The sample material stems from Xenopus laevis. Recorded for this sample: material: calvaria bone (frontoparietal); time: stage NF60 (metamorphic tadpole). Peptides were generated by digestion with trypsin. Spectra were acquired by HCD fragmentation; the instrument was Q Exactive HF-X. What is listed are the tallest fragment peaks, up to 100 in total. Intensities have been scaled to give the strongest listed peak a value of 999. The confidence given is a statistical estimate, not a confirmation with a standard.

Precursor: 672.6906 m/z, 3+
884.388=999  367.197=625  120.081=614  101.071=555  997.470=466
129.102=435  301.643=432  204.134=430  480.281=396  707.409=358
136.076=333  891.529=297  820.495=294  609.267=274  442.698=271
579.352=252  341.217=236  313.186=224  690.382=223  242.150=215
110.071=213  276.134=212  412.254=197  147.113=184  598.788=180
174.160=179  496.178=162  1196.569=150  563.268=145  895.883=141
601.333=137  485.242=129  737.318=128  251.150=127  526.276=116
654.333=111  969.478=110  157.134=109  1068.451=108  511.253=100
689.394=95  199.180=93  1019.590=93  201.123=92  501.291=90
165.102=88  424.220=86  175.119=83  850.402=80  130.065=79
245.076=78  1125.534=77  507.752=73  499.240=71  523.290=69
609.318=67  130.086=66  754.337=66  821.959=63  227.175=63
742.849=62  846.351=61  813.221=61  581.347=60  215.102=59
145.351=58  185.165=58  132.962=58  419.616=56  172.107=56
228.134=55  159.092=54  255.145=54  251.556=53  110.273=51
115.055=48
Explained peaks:
147.113: y1 +K
204.134: y2 +G
367.197: y3 +Y
480.281: y4 +L
579.352: y5 +V
707.409: y6 +Q
820.495: y7 +I
891.529: y8 +A
1019.590: y9 +Q
276.134: b2 +FQ
526.276: b4 +LH
654.333: b5 +Q
884.388: b7 +DD
442.698: b7^2+
997.470: b8 +I
499.240: b8^2+
1125.534: b9 +Q
563.268: b9^2+
1196.569: b10 +A
598.788: b10^2+
129.102: y1-18
130.086: y1-17
690.382: y6-17
969.478: a8
228.134: internal QV
242.150: internal QL
251.150: internal LH
313.186: internal IQA
341.217: internal IQV
412.254: internal AIQV
496.178: internal HQDD
101.071: imm(Q)
110.071: imm(H)
120.081: imm(F)
136.076: imm(Y)
Suggested sequence: FQLHQDDIQAIQVLYGK, 99%
Mods: none; Precursor error: +1.2 ppm; Share of listed intensity explained: 71%; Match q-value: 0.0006; Taxon: Xenopus laevis; Measured neutral mass: 2015.050 Da